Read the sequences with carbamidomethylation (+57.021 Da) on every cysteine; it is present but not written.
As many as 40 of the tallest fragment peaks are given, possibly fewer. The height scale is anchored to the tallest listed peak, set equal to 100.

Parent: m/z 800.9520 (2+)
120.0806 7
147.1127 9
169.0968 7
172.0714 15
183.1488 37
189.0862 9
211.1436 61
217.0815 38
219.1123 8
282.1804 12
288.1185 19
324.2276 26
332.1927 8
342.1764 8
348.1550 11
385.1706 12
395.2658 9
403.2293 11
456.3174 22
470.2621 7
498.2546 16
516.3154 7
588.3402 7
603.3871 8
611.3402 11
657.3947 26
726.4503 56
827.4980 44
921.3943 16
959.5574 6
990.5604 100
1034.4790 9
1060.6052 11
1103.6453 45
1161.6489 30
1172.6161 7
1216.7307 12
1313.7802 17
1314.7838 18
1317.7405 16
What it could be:
1. SEAPLIYTPLLANAK (0.99)
Monoisotopic mass: 1599.8872 Da
Share of listed intensity explained: 78%
Cleavages seen: 11 of 14
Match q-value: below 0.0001
Marked peaks: y1 at 147.11, internal-AP at 169.10, internal-PL-CO at 183.15, a2 at 189.09, internal-PL at 211.14, b2 at 217.08, internal-APL at 282.18, b3 at 288.12, internal-PLI at 324.23, y3 at 332.19, b4 at 385.17, internal-APLI at 395.27, y4 at 403.23, a5 at 470.26, b5 at 498.25, y5 at 516.32, internal-PLIYT at 588.34, b6 at 611.34, y12^2 at 657.39, y7 at 726.45, y8 at 827.50, y9 at 990.56, y10 at 1103.65, y11 at 1216.73, y12 at 1313.78, y12 iso1 at 1314.78
Likely co-fragmented peptide: GNIGVTTENIFPVIK/2 at m/z 801.45, with b2 at 172.07, b4 at 342.18, y4 at 456.32, y5 at 603.39, y8 at 959.56, y9 at 1060.61, y10 at 1161.65, y12 at 1317.74

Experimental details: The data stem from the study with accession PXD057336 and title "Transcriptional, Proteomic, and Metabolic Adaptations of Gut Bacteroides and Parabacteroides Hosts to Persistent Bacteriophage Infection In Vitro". The digesting enzyme was trypsin. Recorded with HCD fragmentation (instrument: Orbitrap Exploris 480).